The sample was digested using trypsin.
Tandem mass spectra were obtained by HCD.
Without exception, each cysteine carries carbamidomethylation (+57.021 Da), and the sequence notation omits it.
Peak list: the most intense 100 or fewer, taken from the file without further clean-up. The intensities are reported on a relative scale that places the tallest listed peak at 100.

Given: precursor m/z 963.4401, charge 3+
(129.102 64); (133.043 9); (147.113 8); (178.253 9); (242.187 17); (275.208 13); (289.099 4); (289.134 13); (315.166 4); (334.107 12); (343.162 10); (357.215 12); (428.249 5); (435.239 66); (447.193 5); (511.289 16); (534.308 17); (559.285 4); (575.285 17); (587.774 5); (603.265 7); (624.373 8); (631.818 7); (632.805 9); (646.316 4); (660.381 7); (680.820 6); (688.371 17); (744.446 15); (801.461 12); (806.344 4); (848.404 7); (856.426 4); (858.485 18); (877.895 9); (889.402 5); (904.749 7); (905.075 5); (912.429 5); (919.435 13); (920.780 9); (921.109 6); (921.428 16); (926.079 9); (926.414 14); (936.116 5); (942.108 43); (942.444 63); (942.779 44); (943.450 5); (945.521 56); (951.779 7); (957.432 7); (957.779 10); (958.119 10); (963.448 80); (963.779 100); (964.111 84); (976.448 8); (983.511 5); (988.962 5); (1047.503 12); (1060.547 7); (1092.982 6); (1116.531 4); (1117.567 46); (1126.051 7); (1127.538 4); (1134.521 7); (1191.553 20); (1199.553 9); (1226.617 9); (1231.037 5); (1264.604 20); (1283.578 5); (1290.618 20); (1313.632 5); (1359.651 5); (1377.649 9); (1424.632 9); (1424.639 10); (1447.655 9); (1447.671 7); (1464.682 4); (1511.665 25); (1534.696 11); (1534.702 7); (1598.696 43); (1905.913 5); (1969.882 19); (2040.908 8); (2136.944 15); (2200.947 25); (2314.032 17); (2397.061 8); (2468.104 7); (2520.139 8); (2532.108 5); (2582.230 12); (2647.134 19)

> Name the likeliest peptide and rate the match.
IKDAM(ox)ICAGASGVSSCM(ox)GDSGGPLVCKK
Estimated confidence: 99%

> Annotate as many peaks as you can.
963.78 = prec³⁺ M+1, 964.11 = prec³⁺ M+2, 963.45 = prec³⁺, 435.24 = y3, 129.10 = y1-H2O, 942.44 = prec-CH4SO³⁺ M+1, 945.52 = y9, 1117.57 = y11, 942.78 = prec-CH4SO³⁺ M+2, 1598.70 = y15, 942.11 = prec-CH4SO³⁺, 2200.95 = y22, 1511.67 = y14, 1191.55 = b12, 1290.62 = b13, 1264.60 = y12, 1969.88 = y20, 2647.13 = y26, 858.49 = y8, 534.31 = y4, 688.37 = b6, 2314.03 = y23, 575.29 = b5, 242.19 = b2, 511.29 = b5-CH4SO, 2136.94 = y22-CH4SO, 744.45 = y6, 289.13 = internal CK, 919.44 = b8, 275.21 = y2, 801.46 = y7, 1047.50 = b10, 357.22 = b3, 334.11 = internal DAM(ox), 1226.62 = b13-CH4SO, 1447.66 = b15-NH3, 1424.63 = y13, 1377.65 = b14, 133.04 = immonium C(cam), 632.81 = y12²⁺, 877.90 = y17²⁺, 147.11 = y1, 624.37 = b6-CH4SO, 2040.91 = y21, 2397.06 = y24-CH4SO, 1534.70 = y15-CH4SO, 1134.52 = b11, 1060.55 = y10, 1447.67 = y14-CH4SO, 2468.10 = y25-CH4SO, 957.43 = prec-H2O³⁺, 848.40 = b7, 680.82 = b14-NH3²⁺, 428.25 = b4, 2532.11 = y25, 1359.65 = b14-H2O, 447.19 = internal DAM(ox)I, 1231.04 = y24²⁺, 559.29 = y11²⁺, 1464.68 = b15, 315.17 = internal KDA, 289.10 = internal CAG

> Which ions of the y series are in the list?
y1, y2, y3, y4, y6, y7, y8, y9, y10, y11, y12, y13, y14, y15, y17, y20, y21, y22, y23, y24, y25 and y26.

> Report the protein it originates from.
Chymotrypsinogen A (P00766, Bos taurus), residues 176 to 203; number of other genes with the same peptide: 1.